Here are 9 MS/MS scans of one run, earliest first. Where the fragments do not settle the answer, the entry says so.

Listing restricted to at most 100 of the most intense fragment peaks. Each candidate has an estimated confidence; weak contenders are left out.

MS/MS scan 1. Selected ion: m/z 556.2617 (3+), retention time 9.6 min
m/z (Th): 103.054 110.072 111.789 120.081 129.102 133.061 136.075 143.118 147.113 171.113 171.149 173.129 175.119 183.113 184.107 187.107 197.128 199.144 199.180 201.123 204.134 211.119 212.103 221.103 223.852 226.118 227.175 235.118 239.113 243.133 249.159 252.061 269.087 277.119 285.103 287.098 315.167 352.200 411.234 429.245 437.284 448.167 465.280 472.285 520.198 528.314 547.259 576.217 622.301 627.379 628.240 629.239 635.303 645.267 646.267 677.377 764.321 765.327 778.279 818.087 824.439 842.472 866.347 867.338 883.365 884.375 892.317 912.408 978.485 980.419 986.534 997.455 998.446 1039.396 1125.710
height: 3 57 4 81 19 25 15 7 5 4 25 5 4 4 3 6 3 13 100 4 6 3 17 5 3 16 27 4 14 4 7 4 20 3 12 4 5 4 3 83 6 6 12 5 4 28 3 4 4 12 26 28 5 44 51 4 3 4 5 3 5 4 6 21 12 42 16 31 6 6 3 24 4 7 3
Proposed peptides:
1. M[Oxidation]HYQSDNFVVPQGK via the M+1 peak	0.99
Bond coverage: 10 of 13
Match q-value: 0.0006
Peak annotations: {"429.245": "y4", "120.081": "immonium F", "110.072": "immonium H", "528.314": "y5", "129.102": "y1-H2O", "892.317": "b7", "136.075": "immonium Y", "285.103": "b2", "627.379": "y6", "1039.396": "b8", "448.167": "b3", "204.134": "y2", "187.107": "y2-NH3", "315.167": "y3-NH3", "778.279": "b6", "147.113": "y1", "221.103": "b2-CH4SO", "520.198": "b8^2+", "576.217": "b4", "411.234": "y4-H2O"}

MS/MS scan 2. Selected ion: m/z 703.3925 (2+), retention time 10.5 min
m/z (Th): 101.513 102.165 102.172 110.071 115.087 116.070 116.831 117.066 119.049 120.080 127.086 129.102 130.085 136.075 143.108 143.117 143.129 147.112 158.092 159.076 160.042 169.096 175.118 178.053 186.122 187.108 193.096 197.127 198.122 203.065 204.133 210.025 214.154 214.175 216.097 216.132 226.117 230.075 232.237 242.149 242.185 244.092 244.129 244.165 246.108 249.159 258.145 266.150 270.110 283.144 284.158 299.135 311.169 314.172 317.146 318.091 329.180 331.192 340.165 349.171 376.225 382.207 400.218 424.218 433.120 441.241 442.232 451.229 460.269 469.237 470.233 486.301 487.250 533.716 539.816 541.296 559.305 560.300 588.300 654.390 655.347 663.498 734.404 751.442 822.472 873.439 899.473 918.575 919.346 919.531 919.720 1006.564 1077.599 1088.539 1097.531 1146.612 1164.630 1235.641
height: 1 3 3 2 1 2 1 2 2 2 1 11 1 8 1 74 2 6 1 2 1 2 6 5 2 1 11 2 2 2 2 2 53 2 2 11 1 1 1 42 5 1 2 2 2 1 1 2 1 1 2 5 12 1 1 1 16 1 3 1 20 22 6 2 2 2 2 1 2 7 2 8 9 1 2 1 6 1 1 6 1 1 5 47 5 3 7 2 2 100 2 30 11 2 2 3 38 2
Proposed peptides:
1. [Carbamidomethyl]-LASASPAPPAPITR	0.50
Peak annotations: {"919.531": "y9", "143.117": "a1", "214.154": "a2", "751.442": "y7", "242.149": "b2", "1164.630": "y12", "1006.564": "y10", "382.207": "b4-H2O", "376.225": "y7^2+", "329.180": "b3", "311.169": "b3-H2O", "1077.599": "y11", "487.250": "b5", "486.301": "y4", "469.237": "b5-H2O", "400.218": "b4", "175.118": "y1", "654.390": "y6", "822.472": "y8", "1146.612": "y12-H2O", "159.076": "internal AS", "246.108": "internal SAS", "169.096": "internal PA", "266.150": "internal PAP", "460.269": "y9^2+", "317.146": "internal ASAS", "158.092": "y1-NH3"}

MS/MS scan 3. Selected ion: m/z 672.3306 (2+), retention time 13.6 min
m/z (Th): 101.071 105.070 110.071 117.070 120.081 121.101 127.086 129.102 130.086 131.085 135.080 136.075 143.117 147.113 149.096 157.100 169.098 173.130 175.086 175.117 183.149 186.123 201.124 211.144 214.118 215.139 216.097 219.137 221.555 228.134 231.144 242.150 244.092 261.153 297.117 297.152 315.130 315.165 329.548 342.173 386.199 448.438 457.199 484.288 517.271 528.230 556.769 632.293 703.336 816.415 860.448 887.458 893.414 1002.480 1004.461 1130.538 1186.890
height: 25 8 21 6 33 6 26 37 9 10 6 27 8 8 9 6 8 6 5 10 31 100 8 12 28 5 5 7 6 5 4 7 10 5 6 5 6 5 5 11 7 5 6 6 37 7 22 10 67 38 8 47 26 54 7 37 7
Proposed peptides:
1. NVQDAIADAE[Methyl]QR	0.85
Bond coverage: 8 of 11
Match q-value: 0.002
Peak annotations: {"186.123": "a2", "703.336": "y6", "1002.480": "y9", "887.458": "y8", "816.415": "y7", "517.271": "y4", "1130.538": "y10", "214.118": "b2", "101.071": "immonium Q", "556.769": "y10-H2O^2+", "342.173": "b3", "632.293": "y5", "175.117": "y1", "244.092": "internal QD", "528.230": "b5", "457.199": "b4", "315.130": "internal QDA", "228.134": "internal VQ", "216.097": "internal QD-CO"}

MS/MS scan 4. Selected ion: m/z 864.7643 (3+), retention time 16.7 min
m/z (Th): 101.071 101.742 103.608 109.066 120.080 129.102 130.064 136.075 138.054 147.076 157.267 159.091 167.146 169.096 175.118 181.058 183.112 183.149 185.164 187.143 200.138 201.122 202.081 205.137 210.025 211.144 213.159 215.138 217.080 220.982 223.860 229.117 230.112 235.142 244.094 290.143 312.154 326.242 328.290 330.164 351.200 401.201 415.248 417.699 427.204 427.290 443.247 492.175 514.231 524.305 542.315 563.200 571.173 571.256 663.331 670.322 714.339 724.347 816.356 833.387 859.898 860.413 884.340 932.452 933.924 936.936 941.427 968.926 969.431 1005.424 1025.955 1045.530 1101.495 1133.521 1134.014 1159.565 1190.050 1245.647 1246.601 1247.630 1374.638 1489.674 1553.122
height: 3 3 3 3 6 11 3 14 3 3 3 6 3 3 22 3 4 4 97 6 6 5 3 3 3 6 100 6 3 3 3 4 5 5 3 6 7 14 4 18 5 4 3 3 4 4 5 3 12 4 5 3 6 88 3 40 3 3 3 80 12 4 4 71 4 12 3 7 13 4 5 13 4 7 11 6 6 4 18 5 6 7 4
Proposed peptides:
1. LVLTDLAM[Oxidation]TQDQSNIVYVGSHDR via the M+1 peak	0.99
Bond coverage: 18 of 22
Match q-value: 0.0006
Peak annotations: {"213.159": "b2", "185.164": "a2", "571.256": "y5", "833.387": "y7", "932.452": "y8", "670.322": "y6", "175.118": "y1", "1246.601": "y11", "330.164": "internal LTD", "326.242": "b3", "136.075": "immonium Y", "969.431": "y17^2+ M+1", "1045.530": "y9", "859.898": "y15^2+", "514.231": "y4", "936.936": "y17-CH4SO^2+", "1134.014": "y20^2+ M+1", "1133.521": "y20^2+", "1489.674": "y13", "968.926": "y17^2+", "312.154": "internal LTD-H2O", "215.138": "internal LT", "1159.565": "y10", "290.143": "y2", "1190.050": "y21^2+", "187.143": "internal LT-CO", "542.315": "b5", "443.247": "internal LTDL", "201.122": "internal DL-CO", "230.112": "internal TQ", "427.204": "y3", "401.201": "internal TDLA", "524.305": "b5-H2O", "427.290": "b4", "229.117": "internal DL", "217.080": "internal TD", "816.356": "y7-NH3", "202.081": "internal SN", "492.175": "internal M[Oxidation]TQD", "101.071": "immonium Q"}

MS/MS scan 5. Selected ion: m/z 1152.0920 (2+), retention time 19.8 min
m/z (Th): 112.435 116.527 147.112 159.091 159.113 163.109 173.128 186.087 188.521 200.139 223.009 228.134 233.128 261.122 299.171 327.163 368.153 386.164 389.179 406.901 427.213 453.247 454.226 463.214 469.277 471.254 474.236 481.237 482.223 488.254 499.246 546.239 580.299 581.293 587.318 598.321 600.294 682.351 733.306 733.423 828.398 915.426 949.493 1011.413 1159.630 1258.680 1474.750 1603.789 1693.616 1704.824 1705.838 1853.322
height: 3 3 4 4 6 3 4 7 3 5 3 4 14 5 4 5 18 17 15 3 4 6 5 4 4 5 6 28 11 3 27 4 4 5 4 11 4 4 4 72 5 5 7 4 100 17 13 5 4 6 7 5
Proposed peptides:
1. EAANIVTESEVPITDPTQFIK via the M+1 peak	0.99
Bond coverage: 11 of 20
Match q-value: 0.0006
Peak annotations: {"1159.630": "y10", "733.423": "y6", "481.237": "b5-H2O", "499.246": "b5", "368.153": "b4-H2O", "1258.680": "y11", "386.164": "b4", "1474.750": "y13", "482.223": "b5-NH3", "598.321": "b6", "186.087": "internal AN", "1705.838": "y15 M+1", "949.493": "y8", "1704.824": "y15", "200.139": "internal NI-CO", "1603.789": "y14", "327.163": "internal PTQ", "915.426": "b9", "581.293": "b6-NH3", "471.254": "a5", "828.398": "b8", "580.299": "b6-H2O", "427.213": "internal PITD", "147.112": "y1", "587.318": "internal PTQFI", "299.171": "internal ANI", "682.351": "b7-NH3", "228.134": "internal NI"}

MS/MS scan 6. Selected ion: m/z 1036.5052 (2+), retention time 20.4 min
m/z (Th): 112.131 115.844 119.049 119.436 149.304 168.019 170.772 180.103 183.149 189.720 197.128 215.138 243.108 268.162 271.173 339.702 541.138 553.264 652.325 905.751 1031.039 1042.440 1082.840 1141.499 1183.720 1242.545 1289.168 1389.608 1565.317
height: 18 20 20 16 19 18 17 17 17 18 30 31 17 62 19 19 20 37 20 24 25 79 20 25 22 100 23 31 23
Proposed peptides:
1. ITAEGPLFTVC[Carbamidomethyl]ETVSGFDK via the M+1 peak	0.90
Bond coverage: 7 of 18
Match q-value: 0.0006
Peak annotations: {"1242.545": "y11", "1042.440": "y9", "268.162": "b3-H2O", "553.264": "y5", "215.138": "b2", "1389.608": "y12", "197.128": "b2-H2O", "1141.499": "y10", "652.325": "y6"}

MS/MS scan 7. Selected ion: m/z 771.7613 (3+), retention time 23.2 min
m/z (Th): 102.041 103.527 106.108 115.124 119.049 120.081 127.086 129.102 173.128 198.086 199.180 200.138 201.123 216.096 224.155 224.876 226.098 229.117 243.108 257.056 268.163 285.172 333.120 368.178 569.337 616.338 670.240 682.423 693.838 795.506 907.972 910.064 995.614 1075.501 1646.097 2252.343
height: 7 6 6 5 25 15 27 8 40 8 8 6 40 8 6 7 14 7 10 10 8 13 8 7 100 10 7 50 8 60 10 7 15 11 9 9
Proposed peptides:
1. LFNQLTNEDLQSIILPPLSR via the M+2 peak	0.90
Bond coverage: 6 of 19
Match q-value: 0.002
Peak annotations: {"569.337": "y5", "795.506": "y7", "682.423": "y6", "173.128": "internal SI-CO", "201.123": "internal SI", "120.081": "immonium F", "995.614": "y9", "285.172": "y5^2+", "1075.501": "b9", "243.108": "internal NQ", "616.338": "b5", "198.086": "internal TN-H2O", "216.096": "internal TN", "229.117": "internal DL"}

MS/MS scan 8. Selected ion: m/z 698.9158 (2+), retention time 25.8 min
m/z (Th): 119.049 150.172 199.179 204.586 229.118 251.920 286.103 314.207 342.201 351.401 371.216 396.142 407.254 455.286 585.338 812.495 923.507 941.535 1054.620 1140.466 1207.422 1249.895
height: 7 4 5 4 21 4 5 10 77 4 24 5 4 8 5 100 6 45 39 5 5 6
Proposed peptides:
1. LIDLPVDVVERK via the M+1 peak	0.80
Peak annotations: {"342.201": "b3", "941.535": "y8", "1054.620": "y9", "229.118": "internal ID", "314.207": "a3", "455.286": "b4", "199.179": "a2"}

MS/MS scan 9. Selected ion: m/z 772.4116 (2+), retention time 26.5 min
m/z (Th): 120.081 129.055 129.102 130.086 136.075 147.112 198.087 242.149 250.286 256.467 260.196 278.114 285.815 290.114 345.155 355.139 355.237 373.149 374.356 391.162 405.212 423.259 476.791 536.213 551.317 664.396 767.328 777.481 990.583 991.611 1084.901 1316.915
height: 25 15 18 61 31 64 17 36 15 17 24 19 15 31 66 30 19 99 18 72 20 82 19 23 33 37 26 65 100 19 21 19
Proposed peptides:
1. [Formyl]-FNTYNVLLQYIK	0.90
Bond coverage: 9 of 11
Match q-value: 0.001
Peak annotations: {"990.583": "y8", "373.149": "b3-H2O", "423.259": "y3", "391.162": "b3", "777.481": "y6", "147.112": "y1", "130.086": "y1-NH3", "664.396": "y5", "242.149": "internal LQ", "551.317": "y4", "136.075": "immonium Y", "290.114": "b2", "767.328": "b6", "120.081": "immonium F", "260.196": "y2", "536.213": "b4-H2O", "405.212": "internal LQY", "278.114": "internal YN", "129.102": "y1-H2O"}

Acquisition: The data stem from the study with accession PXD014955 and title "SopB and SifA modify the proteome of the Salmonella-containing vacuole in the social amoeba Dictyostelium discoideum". Organisms in this study: Dictyostelium discoideum and Salmonella enterica subsp. enterica serovar Typhimurium str. 14028S. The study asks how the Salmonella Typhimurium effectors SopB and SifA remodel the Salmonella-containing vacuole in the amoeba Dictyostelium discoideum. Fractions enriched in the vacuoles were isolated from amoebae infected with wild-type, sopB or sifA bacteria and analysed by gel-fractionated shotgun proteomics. Vacuole-enriched fractions run on NuPAGE 4-12% gel, each lane cut into 10 slices, reduced, alkylated, in-gel trypsin digestion, C18 desalting; nano-LC (EASY-nLC 1000, 15 cm C18, 30 min gradient) on Q Exactive Plus, DDA top-10 HCD. Digestion enzyme: trypsin. Fragmented using HCD.